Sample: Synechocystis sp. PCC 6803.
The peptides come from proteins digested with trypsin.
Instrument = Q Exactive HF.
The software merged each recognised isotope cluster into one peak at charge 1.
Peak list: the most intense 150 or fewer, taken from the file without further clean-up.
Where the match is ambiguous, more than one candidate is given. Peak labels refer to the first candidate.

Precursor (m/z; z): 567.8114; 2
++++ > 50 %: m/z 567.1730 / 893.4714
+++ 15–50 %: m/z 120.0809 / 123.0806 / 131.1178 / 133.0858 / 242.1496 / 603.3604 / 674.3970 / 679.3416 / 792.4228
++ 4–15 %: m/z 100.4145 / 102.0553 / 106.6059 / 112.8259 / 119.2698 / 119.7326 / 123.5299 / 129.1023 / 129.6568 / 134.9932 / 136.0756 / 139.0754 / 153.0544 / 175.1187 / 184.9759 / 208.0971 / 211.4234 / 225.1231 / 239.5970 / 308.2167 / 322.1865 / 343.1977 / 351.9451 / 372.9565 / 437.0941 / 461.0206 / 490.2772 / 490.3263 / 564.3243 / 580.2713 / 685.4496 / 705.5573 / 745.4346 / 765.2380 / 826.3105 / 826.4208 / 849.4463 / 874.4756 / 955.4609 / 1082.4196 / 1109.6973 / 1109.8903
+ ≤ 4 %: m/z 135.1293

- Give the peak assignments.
  102.0553 = imm. E, 120.0809 = imm. F, 175.1187 = y1, 225.1231 = b2-NH3, 242.1496 = b2, 322.1865 = y2, 343.1977 = b3, 580.2713 = y4, 679.3416 = y5, 792.4228 = y6, 893.4714 = y7

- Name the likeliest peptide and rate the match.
  LQTLVEEFR (almost certain)

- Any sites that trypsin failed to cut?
  Count: 0.

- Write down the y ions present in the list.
  y1, y2, y4, y5, y6 and y7.

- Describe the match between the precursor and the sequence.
  The mass error is +0.2 ppm, as the calculated m/z is 567.8113.